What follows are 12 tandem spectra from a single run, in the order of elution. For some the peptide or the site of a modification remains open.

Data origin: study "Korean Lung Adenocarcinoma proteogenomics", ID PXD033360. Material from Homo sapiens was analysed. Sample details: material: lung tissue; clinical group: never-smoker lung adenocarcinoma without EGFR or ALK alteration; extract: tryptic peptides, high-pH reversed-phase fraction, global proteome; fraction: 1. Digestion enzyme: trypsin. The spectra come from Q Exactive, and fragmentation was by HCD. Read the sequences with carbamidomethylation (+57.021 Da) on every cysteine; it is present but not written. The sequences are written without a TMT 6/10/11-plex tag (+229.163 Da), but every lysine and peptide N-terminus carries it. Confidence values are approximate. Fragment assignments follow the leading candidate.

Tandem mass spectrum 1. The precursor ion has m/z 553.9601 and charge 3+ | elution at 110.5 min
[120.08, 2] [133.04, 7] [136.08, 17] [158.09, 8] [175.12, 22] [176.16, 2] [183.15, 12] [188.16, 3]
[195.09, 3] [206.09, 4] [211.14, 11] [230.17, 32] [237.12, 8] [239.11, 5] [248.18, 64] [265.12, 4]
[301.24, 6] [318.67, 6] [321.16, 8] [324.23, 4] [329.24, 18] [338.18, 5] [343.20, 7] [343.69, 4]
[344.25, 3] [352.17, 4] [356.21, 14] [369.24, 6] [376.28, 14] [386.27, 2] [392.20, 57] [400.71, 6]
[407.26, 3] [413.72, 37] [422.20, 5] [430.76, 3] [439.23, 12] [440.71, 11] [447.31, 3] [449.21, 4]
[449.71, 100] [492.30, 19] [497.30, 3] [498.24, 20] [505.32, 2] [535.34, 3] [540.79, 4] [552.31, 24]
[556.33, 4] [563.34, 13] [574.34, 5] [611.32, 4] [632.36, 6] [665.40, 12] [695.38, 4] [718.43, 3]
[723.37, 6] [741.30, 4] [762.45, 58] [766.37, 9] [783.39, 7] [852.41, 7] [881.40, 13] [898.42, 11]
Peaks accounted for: nothing assigned
Best match: none found

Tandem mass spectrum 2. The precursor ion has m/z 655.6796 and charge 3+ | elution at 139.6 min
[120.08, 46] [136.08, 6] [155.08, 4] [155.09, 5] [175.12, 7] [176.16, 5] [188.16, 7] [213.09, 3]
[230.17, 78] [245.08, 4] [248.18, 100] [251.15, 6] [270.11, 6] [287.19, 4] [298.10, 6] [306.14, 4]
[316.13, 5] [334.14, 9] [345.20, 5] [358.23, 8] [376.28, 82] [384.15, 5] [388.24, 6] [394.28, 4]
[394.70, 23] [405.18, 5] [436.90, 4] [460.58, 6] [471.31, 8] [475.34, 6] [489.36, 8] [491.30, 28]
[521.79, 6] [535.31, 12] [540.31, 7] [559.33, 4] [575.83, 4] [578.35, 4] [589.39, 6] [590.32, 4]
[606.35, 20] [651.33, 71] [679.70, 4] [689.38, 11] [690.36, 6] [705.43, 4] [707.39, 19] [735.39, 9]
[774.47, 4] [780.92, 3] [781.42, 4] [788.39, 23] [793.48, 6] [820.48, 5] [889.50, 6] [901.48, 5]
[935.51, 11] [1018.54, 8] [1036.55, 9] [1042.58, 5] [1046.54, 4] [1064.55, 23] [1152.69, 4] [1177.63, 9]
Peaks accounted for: 376.28 y1 | 230.17 whole tag | 651.33 y3 | 120.08 F immonium | 491.30 y2 | 788.39 y4 | 1064.55 b8 | 394.70 y4(2+) | 606.35 b4 | 707.39 b5 | 535.31 b3 | 689.38 b5-H2O | 935.51 b7 | 1177.63 b9 | 1036.55 a8 | 251.15 internal LH | 388.24 b2 | 298.10 internal HC | 820.48 b6 | 901.48 y5 | 1046.54 b8-H2O | 245.08 internal S[+27.9949]E | 578.35 a4 | 287.19 b1
Best match: GTFATLS[+27.9949]ELHCDK, fairly confident
Elemental formula: C80[13C]8H139N19[15N]2O27S

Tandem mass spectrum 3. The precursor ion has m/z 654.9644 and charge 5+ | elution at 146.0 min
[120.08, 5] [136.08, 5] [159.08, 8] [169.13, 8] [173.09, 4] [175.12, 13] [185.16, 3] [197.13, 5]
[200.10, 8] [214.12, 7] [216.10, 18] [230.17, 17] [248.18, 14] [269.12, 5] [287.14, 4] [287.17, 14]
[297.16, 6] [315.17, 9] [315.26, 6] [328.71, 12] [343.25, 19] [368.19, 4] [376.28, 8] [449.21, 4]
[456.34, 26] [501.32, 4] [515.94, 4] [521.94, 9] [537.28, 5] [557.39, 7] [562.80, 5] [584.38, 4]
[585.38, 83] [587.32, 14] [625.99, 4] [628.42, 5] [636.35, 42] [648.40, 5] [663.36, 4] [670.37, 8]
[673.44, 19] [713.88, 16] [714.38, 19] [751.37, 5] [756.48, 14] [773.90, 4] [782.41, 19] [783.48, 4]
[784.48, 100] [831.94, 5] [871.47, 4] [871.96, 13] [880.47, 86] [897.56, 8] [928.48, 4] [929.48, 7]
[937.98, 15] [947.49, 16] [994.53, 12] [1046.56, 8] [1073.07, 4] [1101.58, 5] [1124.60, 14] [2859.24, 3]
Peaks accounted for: 784.48 b5 | 880.47 y15(2+) | 585.38 b3 | 636.35 y5 | 456.34 b2 | 714.38 internal PVHSHR | 782.41 y13(2+) | 343.25 b1 | 216.10 internal TGG | 230.17 whole tag | 947.49 y8 | 713.88 y12(2+) | 937.98 y16(2+) | 587.32 y15(3+) | 756.48 a5 | 175.12 y1 | 871.96 y15-NH3(2+) | 994.53 y17(2+) | 521.94 y13(3+) | 315.17 internal TGGV | 1046.56 y9 | 169.13 internal PV-CO | 897.56 b6 | 159.08 internal TG | 670.37 y11(2+) | 200.10 internal AQ | 214.12 internal GGV | 929.48 y8-H2O | 557.39 a3 | 315.26 a1 | 136.08 Y immonium | 751.37 y6 | 831.94 y14(2+) | 197.13 internal PV | 537.28 y4 | 287.14 internal ATGG | 871.47 y15-H2O(2+) | 173.09 internal AT | 773.90 y13-NH3(2+) | 663.36 y17(3+) | 449.21 y3-NH3
Best match: LLEAQIATGGVIDPVHSHRVPVDVAYQR at M+1, confident
Elemental formula: C143[13C]4H238N41[15N]O42

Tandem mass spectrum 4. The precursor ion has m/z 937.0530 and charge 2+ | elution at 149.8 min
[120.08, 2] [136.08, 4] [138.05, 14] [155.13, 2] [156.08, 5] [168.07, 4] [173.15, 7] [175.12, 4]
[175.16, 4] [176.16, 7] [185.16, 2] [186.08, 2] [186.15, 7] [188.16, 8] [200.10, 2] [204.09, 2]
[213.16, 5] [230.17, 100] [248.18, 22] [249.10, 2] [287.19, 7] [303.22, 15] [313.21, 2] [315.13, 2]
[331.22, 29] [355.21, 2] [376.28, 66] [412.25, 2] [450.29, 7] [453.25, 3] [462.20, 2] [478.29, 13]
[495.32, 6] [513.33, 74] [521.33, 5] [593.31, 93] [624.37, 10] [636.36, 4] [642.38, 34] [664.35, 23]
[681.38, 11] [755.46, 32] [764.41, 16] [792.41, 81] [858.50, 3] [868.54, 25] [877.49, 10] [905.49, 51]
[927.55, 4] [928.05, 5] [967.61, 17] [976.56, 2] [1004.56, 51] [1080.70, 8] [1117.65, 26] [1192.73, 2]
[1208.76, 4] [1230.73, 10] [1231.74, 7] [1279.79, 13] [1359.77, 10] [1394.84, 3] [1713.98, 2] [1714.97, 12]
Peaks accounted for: 230.17 whole tag | 593.31 b3 | 792.41 b5 | 513.33 y2 | 376.28 y1 | 1004.56 b7 | 905.49 b6 | 642.38 y3 | 755.46 y4 | 331.22 b1 | 1117.65 b8 | 868.54 y5 | 664.35 b4 | 967.61 y6 | 764.41 a5 | 303.22 a1 | 1279.79 y9 | 478.29 b2 | 1359.77 b10 | 1230.73 b9 | 624.37 y3-H2O | 877.49 a6 | 1080.70 y7 | 450.29 a2 | 495.32 y2-H2O | 928.05 precursor-NH3(2+) | 213.16 internal IV | 927.55 precursor-H2O(2+) | 636.36 a4 | 1208.76 y8 | 412.25 internal AQIV | 976.56 a7 | 315.13 internal DAQ | 462.20 internal FDAQ | 120.08 F immonium | 185.16 internal IV-CO | 200.10 internal AQ
Best match: TFDAQIVIIEHK at M+1, confident
Elemental formula: C81[13C]8H144N18[15N]2O23

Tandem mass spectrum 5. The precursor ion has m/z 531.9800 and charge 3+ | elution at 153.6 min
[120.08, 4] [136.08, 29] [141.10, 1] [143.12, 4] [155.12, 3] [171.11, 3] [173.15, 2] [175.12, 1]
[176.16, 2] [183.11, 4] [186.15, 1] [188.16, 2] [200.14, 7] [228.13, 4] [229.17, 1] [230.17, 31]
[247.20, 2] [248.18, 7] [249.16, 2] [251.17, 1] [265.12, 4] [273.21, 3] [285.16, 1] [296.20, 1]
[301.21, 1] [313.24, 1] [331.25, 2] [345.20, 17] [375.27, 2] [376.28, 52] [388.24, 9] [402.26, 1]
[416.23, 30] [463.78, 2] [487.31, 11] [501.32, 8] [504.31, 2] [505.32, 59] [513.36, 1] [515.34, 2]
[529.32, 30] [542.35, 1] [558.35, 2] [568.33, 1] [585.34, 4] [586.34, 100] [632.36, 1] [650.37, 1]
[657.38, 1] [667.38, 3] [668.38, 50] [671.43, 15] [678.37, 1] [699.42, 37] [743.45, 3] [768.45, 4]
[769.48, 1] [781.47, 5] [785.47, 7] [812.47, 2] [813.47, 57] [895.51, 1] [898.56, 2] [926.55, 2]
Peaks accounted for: 586.34 b4 | 505.32 y2 | 813.47 b6 | 376.28 y1 | 668.38 y3 | 699.42 b5 | 230.17 whole tag | 529.32 b3 | 416.23 b2 | 136.08 Y immonium | 345.20 b1 | 671.43 a5 | 487.31 y2-H2O | 388.24 a2 | 501.32 a3 | 785.47 a6 | 200.14 internal LN-CO | 781.47 y4 | 228.13 internal LN | 143.12 internal LG-CO | 171.11 internal LG | 926.55 b7 | 558.35 a4 | 898.56 a7 | 650.37 y3-H2O | 285.16 internal GLN | 895.51 y5 | 568.33 b4-H2O
Best match: DALGLNIYEK, confident
Elemental formula: C67[13C]8H122N14[15N]2O21

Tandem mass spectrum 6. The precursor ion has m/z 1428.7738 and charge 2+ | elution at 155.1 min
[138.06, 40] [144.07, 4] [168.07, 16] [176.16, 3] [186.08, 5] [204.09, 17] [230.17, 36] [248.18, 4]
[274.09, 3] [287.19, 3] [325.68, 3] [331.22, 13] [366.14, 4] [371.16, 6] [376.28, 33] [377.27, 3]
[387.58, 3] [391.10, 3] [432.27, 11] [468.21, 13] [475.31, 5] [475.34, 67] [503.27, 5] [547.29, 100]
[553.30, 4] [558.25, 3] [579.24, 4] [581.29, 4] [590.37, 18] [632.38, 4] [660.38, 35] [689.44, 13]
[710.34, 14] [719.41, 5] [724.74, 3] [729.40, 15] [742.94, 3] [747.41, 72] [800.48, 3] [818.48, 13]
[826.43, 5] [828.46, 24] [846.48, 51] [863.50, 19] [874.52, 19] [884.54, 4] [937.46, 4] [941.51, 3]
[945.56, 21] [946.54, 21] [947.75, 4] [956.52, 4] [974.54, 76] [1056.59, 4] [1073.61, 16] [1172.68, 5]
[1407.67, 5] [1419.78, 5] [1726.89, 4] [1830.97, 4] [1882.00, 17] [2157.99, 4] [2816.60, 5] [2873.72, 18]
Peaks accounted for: 547.29 b3 | 974.54 b7 | 747.41 b5 | 475.34 y2 | 846.48 b6 | 230.17 whole tag | 660.38 b4 | 376.28 y1 | 828.46 b6-H2O | 945.56 y7 | 946.54 a7 | 874.52 y6 | 590.37 y3 | 1882.00 y16 | 1073.61 y8 | 729.40 b5-H2O | 818.48 a6 | 331.22 b1 | 468.21 internal PPSAD | 689.44 y4 | 432.27 b2 | 371.16 internal PSAD | 1419.78 precursor-NH3(2+) | 719.41 a5 | 1172.68 y9 | 1056.59 y8-NH3 | 956.52 b7-H2O | 632.38 a4 | 581.29 internal PPSADL | 941.51 y16(2+) | 800.48 y5-NH3
Best match: TTDLSVQPPSADLEVQAGQVDVK at M+1, confident
Elemental formula: C118[13C]8H209N29[15N]2O43

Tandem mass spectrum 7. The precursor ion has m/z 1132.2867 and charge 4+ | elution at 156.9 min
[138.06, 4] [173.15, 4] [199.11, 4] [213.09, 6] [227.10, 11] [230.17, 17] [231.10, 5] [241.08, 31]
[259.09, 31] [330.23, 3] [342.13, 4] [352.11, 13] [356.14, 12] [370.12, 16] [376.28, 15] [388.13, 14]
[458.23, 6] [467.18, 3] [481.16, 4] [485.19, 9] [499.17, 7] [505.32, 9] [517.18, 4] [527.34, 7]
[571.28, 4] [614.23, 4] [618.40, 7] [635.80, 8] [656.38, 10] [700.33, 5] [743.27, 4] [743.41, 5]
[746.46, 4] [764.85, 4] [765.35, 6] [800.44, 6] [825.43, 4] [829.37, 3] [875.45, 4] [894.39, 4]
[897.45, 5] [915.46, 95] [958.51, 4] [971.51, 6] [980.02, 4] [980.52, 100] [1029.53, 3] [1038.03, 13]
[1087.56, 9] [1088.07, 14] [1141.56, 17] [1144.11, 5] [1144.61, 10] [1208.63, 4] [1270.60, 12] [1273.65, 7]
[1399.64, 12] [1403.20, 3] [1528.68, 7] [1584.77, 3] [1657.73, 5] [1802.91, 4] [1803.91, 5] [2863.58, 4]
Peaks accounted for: 980.52 y14(2+) | 915.46 b7-CH4SO | 1141.56 b9-CH4SO | 230.17 whole tag | 370.12 internal EEE-H2O | 376.28 y1 | 1088.07 y16(2+) isotope | 388.13 internal EEE | 1038.03 y15(2+) | 356.14 internal PEE | 1399.64 b11-CH4SO | 1270.60 b10-CH4SO | 1144.61 y17(2+) isotope | 656.38 b4-CH4SO | 1087.56 y16(2+) | 485.19 internal PEEE | 505.32 y2 | 527.34 b3-CH4SO | 1528.68 b12-CH4SO | 618.40 y3 | 800.44 b6-CH4SO | 971.51 y14-H2O(2+) | 1144.11 y17(2+) | 743.41 b5-CH4SO | 875.45 y12(2+) | 517.18 internal EEEE | 1208.63 y18(2+) | 614.23 internal PEEEE | 342.13 internal DPE | 746.46 y4 | 743.27 internal PEEEEE | 1029.53 y15-NH3(2+)
Best match: M[+15.9949]LTESGDPEEEEEEEEELVDPLTTVREQCEQLEK at M+2, fairly confident
Elemental formula: C182[13C]8H305N43[15N]2O77S2

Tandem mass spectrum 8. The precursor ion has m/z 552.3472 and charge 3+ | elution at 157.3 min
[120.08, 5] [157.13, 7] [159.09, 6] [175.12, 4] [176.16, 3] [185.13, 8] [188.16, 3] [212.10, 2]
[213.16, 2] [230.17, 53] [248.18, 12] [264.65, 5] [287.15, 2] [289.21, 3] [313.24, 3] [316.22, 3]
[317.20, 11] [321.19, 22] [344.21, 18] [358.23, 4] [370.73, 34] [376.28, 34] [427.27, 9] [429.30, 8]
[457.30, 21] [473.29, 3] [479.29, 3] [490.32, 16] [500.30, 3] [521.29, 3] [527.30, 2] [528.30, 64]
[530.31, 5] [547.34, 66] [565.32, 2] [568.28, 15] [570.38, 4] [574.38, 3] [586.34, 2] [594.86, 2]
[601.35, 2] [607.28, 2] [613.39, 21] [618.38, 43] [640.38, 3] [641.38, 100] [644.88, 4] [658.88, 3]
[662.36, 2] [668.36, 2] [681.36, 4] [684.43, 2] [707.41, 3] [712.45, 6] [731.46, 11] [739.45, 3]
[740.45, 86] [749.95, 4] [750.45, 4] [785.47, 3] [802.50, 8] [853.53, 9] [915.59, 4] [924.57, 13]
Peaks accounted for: 641.38 b4 | 740.45 b5 | 547.34 y3 | 528.30 b3 | 230.17 whole tag | 618.38 y4 | 376.28 y1 | 613.39 a4 | 490.32 y2 | 924.57 b7 | 731.46 y5 | 317.20 b1 | 853.53 b6 | 185.13 internal IA | 802.50 y6 | 157.13 internal IA-CO | 712.45 a5 | 530.31 y3-NH3 | 915.59 y7 | 500.30 a3 | 289.21 a1 | 785.47 y6-NH3 | 473.29 y2-NH3 | 212.10 internal PN | 213.16 internal IV | 601.35 y4-NH3
Best match: SPNIVIALAGNK, confident
Elemental formula: C69[13C]8H133N17[15N]2O20

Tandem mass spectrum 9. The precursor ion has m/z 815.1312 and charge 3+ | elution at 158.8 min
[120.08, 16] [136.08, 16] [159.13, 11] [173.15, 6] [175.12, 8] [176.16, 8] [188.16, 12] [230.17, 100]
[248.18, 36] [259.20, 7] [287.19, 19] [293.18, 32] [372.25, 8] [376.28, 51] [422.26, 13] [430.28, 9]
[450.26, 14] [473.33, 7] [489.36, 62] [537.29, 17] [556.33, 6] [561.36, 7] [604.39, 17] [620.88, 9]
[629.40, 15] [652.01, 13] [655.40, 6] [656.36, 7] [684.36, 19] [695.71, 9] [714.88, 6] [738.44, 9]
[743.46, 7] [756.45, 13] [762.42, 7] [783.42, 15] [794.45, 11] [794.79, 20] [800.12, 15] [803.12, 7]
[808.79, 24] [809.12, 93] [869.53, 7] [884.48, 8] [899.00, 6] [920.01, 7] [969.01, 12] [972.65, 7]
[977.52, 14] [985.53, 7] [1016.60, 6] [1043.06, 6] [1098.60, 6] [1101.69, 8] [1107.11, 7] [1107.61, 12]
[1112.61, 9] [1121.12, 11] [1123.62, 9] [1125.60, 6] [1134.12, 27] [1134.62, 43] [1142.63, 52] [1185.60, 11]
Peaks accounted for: 230.17 whole tag | 809.12 precursor-NH3(3+) | 489.36 y2 | 376.28 y1 | 808.79 precursor-H2O(3+) | 684.36 b4 | 287.19 b1 | 537.29 b3 | 604.39 y3 | 136.08 Y immonium | 120.08 F immonium | 783.42 b5 | 629.40 y8(2+) | 450.26 b2 | 977.52 b15(2+) | 422.26 a2 | 969.01 b15-NH3(2+) | 1185.60 b9 | 430.28 y5(2+) | 620.88 y8-NH3(2+) | 884.48 b6 | 1101.69 y7 | 972.65 y6 | 656.36 a4 | 920.01 b14(2+) | 743.46 y4-NH3 | 985.53 b7 | 259.20 a1
Best match: GYSFVTTAEREIVRDIK at M+1, confident
Elemental formula: C104[13C]8H182N26[15N]2O32

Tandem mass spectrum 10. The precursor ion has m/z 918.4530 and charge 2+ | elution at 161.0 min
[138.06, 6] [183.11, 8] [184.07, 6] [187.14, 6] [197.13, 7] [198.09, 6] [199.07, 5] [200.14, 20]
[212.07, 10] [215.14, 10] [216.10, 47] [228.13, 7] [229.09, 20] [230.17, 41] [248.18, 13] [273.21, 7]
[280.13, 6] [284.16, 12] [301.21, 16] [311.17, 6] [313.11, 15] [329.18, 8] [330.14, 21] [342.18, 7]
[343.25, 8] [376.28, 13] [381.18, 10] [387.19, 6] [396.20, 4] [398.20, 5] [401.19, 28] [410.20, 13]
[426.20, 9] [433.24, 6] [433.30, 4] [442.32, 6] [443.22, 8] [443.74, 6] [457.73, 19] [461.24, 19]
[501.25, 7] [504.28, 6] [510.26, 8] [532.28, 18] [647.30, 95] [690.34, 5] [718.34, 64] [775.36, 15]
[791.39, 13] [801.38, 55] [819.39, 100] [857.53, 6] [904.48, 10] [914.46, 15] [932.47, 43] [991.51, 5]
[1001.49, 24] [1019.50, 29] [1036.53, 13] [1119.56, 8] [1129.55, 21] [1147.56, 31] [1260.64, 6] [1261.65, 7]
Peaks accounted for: 819.39 b6 | 647.30 b4 | 718.34 b5 | 801.38 b6-H2O | 216.10 internal SQ | 932.47 b7 | 230.17 whole tag | 1147.56 b9 | 1019.50 b8 | 1001.49 b8-H2O | 330.14 internal TNN | 1129.55 b9-H2O | 200.14 internal NI-CO | 229.09 internal NN | 461.24 b2 | 532.28 b3 | 301.21 b1 | 914.46 b7-H2O | 791.39 a6 | 904.48 a7 | 215.14 internal TL | 443.22 b2-H2O | 329.18 internal LSQ | 1119.56 a9 | 228.13 internal NI | 273.21 a1 | 342.18 internal NNI | 197.13 internal TL-H2O | 1261.65 b10 isotope | 504.28 a3 | 1260.64 b10 | 187.14 internal TL-CO | 433.24 a2 | 311.17 internal LSQ-H2O | 198.09 internal SQ-H2O | 690.34 a5 | 991.51 a8
Best match: ACADATLSQITNNID, confident
Elemental formula: C72[13C]4H127N20[15N]O29S

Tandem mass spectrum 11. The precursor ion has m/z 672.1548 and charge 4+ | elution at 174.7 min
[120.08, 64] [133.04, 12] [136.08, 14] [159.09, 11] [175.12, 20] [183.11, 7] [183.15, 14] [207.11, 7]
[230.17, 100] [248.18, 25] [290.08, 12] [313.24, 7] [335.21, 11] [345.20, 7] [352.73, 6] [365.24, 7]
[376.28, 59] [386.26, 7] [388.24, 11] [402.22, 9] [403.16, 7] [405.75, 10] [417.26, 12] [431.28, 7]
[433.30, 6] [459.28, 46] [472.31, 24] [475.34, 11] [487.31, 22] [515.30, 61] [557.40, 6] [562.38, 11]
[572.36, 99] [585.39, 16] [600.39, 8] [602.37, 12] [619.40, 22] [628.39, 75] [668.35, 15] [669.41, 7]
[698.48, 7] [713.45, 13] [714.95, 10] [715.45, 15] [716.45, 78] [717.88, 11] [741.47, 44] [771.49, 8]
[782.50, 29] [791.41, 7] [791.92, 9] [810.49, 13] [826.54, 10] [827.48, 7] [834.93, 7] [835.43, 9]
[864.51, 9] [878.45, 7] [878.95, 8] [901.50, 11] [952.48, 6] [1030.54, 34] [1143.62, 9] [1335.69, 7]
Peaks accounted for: 230.17 whole tag | 716.45 y5 | 628.39 b4 | 515.30 b3 | 376.28 y1 | 741.47 b5 | 1030.54 b7 | 619.40 y4 | 487.31 a3 | 585.39 internal INK | 715.45 y9(2+) isotope | 713.45 internal NKLQ | 133.04 C(cam) immonium | 602.37 y4-NH3 | 475.34 y2 | 562.38 y3 | 901.50 b6 | 714.95 y9(2+) | 402.22 b2 | 1143.62 b8 | 864.51 b11(2+) | 600.39 a4 | 771.49 y10(2+) | 403.16 internal LCE | 827.48 y6-NH3 | 698.48 internal LINK | 345.20 b1
Best match: DGIILCELINKLQPGSVK at M+1, confident
Elemental formula: C112[13C]12H213N26[15N]3O33S

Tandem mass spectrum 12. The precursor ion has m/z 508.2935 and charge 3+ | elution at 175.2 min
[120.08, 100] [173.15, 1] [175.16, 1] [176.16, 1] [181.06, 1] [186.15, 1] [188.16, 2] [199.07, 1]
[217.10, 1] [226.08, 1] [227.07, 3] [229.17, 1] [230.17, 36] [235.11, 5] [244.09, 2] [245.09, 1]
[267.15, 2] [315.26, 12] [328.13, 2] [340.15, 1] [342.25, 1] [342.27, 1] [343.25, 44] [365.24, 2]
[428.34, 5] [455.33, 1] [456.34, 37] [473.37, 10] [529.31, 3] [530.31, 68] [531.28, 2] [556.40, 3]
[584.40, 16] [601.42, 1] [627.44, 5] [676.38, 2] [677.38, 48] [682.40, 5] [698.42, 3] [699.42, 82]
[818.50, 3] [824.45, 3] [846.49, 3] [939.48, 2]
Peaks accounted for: 120.08 F immonium | 699.42 b4 | 530.31 y3 | 677.38 y4 | 343.25 b1 | 456.34 b2 | 230.17 whole tag | 584.40 b3 | 315.26 a1 | 682.40 b4-NH3 | 428.34 a2 | 818.50 a5 | 846.49 b5 | 556.40 a3 | 824.45 y5 | 244.09 internal QD | 939.48 y6 | 217.10 internal FN[-17.0265]-CO | 245.09 internal FN[-17.0265]
Best match: LLQDFFN[-17.0265]GK, leaning